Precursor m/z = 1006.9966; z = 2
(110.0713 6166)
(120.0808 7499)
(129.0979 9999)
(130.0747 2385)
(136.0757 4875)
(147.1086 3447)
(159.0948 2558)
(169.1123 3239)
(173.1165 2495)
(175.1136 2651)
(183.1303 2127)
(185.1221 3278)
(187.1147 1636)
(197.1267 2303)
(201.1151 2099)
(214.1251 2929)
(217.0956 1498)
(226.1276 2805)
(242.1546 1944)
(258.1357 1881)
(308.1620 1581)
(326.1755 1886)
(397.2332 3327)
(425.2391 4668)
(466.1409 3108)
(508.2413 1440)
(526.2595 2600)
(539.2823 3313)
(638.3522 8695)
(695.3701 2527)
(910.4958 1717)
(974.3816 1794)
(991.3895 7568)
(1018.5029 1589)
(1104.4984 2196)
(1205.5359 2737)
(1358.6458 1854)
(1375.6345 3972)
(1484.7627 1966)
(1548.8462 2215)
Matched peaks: 466.1409 y4 | 991.3895 y9 | 1104.4984 y10 | 1205.5359 y11 | 1375.6345 y13 | 326.1755 b3 | 425.2391 b4 | 539.2823 b5 | 638.3522 b6 | 695.3701 b7 | 974.3816 y9-NH3 | 308.1620 b3-H2O | 526.2595 internal PDKAN
Best hit: (pyro)-QTLVNVGLTLPDKANPC(mmts)SN
Estimated confidence: confident
Mods: cyclisation to pyroglutamate on the N-terminus and methylthio (MMTS) blocking on C17 | Calculated mass: 2011.9707 Da | Precursor error: +3.9 ppm | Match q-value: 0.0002 | Protein: Ig mu chain C region (EOD39_18403, A0A444V141) | Measured neutral mass: 2011.979 Da | Stretches of unproven order: Q1-L3, P11-N15, P16-N19

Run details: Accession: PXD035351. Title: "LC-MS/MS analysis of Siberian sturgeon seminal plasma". Sample: Acipenser baerii. Seminal plasma by double centrifugation, 3 kDa concentration; TCEP reduction, MMTS alkylation, trypsin digestion, HLB desalting; Evosep One with C18 column, Orbitrap Exploris 480 DDA HCD, four MS1 ranges (350-600, 600-800, 800-1400, 350-1400 m/z). Experimental condition: material: seminal plasma; treatment: LH-RH injection. The proteins were cleaved with trypsin. Source instrument: Orbitrap Exploris 480.